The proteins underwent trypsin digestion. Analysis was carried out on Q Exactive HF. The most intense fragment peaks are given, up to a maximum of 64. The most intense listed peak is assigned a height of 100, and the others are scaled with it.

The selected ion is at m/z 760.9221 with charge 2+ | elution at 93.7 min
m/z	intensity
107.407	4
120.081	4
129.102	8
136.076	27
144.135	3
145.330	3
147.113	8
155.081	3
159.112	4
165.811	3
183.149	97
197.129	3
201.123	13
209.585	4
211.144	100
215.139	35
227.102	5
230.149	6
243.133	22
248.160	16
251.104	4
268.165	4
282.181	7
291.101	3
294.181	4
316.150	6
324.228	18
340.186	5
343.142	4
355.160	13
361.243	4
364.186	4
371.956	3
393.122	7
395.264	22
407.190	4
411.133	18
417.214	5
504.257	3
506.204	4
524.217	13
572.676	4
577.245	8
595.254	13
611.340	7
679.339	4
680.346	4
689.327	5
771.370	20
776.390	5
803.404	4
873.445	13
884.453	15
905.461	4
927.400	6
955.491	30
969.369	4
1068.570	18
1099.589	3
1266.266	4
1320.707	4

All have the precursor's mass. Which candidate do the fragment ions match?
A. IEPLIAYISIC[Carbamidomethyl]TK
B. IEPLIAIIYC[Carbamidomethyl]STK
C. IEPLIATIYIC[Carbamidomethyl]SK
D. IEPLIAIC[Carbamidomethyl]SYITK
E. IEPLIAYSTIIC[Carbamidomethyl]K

Option D.

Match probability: 0.99
Peak assignments:
y1: 147.113
y2: 248.160
y3: 361.243
y5: 611.340
y6: 771.370
y7: 884.453
y8: 955.491
y9: 1068.570
b2: 243.133
b3: 340.186
y1-18: 129.102
y2-18: 230.149
a2: 215.139
internal PLI: 324.228
internal SYI: 364.186
internal C[Carbamidomethyl]SY-18: 393.122
internal PLIA: 395.264
internal C[Carbamidomethyl]SY: 411.133
internal IC[Carbamidomethyl]SY: 524.217
immonium Y: 136.076